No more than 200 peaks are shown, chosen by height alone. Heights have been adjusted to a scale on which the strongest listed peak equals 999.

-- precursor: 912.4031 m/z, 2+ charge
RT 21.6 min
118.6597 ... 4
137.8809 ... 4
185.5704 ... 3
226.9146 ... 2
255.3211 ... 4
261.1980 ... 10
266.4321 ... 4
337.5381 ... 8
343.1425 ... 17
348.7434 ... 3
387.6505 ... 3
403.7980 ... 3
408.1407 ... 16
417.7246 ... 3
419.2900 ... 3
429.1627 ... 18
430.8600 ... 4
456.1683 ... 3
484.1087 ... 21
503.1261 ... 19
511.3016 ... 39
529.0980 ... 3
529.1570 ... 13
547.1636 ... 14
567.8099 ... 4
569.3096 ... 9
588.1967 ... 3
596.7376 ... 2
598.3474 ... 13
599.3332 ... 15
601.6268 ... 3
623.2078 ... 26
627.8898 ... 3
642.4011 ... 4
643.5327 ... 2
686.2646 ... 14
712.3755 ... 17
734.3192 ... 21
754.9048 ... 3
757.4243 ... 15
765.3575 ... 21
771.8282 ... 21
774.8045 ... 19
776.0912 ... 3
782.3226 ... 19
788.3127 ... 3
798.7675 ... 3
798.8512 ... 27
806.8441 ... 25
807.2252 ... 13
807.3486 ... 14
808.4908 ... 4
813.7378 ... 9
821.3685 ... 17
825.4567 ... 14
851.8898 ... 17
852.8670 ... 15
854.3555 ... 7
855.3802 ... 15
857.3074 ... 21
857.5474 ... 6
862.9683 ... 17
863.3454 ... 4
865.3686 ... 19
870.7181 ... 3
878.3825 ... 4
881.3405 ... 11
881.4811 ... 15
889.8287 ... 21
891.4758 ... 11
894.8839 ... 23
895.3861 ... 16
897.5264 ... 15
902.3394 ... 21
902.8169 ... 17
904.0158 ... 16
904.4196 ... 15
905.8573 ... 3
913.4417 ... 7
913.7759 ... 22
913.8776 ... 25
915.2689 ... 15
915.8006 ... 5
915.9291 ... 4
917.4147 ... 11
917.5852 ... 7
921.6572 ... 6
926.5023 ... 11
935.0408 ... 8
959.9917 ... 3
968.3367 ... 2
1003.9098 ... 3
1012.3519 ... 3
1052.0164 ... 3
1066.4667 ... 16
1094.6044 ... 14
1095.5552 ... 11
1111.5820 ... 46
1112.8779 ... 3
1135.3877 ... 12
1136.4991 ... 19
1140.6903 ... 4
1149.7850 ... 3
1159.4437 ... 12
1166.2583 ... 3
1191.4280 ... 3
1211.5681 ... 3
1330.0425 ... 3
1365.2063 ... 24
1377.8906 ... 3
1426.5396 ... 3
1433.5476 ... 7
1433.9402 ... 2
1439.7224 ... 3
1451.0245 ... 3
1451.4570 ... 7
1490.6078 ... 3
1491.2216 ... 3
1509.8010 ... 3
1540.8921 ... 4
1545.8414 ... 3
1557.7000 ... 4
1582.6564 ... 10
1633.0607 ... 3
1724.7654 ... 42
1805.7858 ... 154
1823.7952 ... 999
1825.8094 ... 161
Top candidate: NPEEY(+79.97)QGTLNSHLNK
Posterior probability: 0.90
Precursor mass error: +1.6 ppm
Organism: Homo sapiens
Residues whose order the peaks leave open: E3-Y5, Q6-G7, N10-S11, H12-L13, N14-K15
Assignments: 511.3016 [y4], 712.3755 [y6], 782.3226 [b13^2], 806.8441 [y13^2], 807.3486 [y13^2 iso1], 825.4567 [y7], 855.3802 [y14^2], 926.5023 [y8], 1111.5820 [y10], 1433.5476 [b12-NH3], 1823.7952 [precursor]

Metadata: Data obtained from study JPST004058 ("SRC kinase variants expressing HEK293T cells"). Source organism: Homo sapiens. Digestion was done with trypsin.